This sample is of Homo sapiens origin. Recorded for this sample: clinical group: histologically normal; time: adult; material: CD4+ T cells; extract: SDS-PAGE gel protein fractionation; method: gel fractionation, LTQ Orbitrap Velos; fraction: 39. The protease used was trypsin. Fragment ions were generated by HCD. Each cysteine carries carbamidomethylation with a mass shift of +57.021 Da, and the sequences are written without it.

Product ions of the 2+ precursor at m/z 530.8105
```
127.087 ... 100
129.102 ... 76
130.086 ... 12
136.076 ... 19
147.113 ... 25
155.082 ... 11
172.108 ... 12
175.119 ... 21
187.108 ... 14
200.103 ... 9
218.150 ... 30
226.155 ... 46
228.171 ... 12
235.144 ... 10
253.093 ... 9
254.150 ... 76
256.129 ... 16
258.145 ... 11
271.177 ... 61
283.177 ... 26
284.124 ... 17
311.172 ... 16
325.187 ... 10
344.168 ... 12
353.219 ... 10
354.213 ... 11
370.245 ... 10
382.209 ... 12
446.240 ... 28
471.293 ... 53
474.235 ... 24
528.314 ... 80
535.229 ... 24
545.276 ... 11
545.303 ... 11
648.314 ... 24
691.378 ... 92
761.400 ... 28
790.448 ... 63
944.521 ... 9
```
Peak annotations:
| m/z | ion |
|---|---|
| 147.113 | y1 +K |
| 218.150 | y2 +A |
| 471.293 | y5 +PGV |
| 528.314 | y6 +G |
| 691.378 | y7 +Y |
| 790.448 | y8 +V |
| 271.177 | b2 +[Carbamyl]-VK |
| 370.245 | b3 +V |
| 129.102 | y1-H2O |
| 130.086 | y1-NH3 |
| 254.150 | b2-NH3 |
| 353.219 | b3-NH3 |
| 127.087 | internal GP-CO |
| 155.082 | internal GP |
| 228.171 | internal KV |
| 311.172 | internal GPGV |
| 325.187 | internal PGVA |
| 136.076 | Imm-Y |
Assignment: [Carbamyl]-VKVYGPGVAK - 98%
Mods: carbamylation on the N-terminus
Formula: C49H81N13O13
Precursor mass error: -1.2 ppm
Explained intensity: 66%
From protein: Filamin-A (FLNA, P21333)
Taxon: Homo sapiens
Order not fixed by the main ion series: V1-K2, P6-V8